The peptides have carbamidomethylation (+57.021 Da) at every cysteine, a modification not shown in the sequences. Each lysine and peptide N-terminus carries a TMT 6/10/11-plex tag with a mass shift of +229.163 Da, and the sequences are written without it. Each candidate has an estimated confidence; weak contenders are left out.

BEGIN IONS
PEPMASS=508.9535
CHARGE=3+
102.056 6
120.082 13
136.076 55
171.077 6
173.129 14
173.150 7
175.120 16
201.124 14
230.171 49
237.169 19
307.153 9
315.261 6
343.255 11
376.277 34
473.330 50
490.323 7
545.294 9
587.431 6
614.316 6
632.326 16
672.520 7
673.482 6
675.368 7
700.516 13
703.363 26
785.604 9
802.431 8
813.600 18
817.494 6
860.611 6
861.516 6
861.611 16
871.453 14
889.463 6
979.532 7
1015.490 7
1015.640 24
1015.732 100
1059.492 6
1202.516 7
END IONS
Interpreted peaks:
376.28  y1 +K
473.33  y2 +P
237.17  y2²⁺
545.29  b2 +WE
632.33  b3 +S
703.36  b4 +A
802.43  b5 +V
889.46  b6 +S
614.32  b3-H2O
871.45  b6-H2O
675.37  a4
102.06  immonium E
136.08  immonium Y
230.17  intact tag
Likeliest peptide: WESAVSYPK
Confidence: 0.99
Lower-ranked matches: none found
PTMs: only the fixed ones
Calculated mass: 1523.8390 Da
Error: -0.2 ppm
Matched intensity: 47%
Bonds covered: 7 of 8
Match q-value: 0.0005
Organism: Cupriavidus necator
Measured neutral mass: 1523.839 Da

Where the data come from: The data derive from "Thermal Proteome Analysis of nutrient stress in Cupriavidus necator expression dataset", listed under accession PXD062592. The sample was obtained from Cupriavidus necator H16. The sample: strain: H16; material: cells. Protein digestion was performed with trypsin. Run on Q Exactive. Charge deconvolution was applied to those fragments whose charge was readable.